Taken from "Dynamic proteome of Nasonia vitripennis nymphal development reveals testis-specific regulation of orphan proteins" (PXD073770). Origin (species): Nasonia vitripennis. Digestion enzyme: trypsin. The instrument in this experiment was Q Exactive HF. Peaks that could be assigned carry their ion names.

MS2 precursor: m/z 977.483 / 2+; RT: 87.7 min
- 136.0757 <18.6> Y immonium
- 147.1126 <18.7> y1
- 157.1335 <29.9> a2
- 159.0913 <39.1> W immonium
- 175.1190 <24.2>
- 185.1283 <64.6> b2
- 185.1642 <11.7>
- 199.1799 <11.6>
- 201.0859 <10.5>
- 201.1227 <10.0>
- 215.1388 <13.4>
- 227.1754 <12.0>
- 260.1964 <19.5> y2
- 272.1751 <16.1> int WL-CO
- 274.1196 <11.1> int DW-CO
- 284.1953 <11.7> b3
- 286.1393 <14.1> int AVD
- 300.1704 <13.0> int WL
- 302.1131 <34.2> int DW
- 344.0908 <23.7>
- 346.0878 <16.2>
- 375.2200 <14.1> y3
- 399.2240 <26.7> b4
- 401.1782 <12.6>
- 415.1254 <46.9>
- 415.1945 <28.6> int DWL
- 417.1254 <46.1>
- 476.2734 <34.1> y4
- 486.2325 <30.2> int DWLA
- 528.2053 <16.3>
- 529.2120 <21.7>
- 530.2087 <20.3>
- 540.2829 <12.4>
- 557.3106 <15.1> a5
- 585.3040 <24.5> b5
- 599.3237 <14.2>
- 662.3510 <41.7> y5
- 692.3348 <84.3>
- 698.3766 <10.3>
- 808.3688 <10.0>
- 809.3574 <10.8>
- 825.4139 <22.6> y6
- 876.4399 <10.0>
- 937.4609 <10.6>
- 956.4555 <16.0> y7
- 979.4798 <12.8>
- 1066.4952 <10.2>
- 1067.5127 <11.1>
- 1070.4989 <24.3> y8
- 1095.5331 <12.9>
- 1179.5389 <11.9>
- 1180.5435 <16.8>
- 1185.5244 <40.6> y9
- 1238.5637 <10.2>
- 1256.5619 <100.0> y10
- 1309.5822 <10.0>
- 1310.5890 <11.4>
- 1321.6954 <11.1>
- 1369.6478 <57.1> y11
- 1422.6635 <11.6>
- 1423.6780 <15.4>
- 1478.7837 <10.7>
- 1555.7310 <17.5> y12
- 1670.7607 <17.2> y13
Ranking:
  LAVDWLADNMYWTDLK (prob. 90%)
Formula: C91H132N20O26S
Intensity explained: 57%
Cleavages seen: 14 of 15
Neutral mass: 1952.951 Da
Stretches of unproven order: L1-A2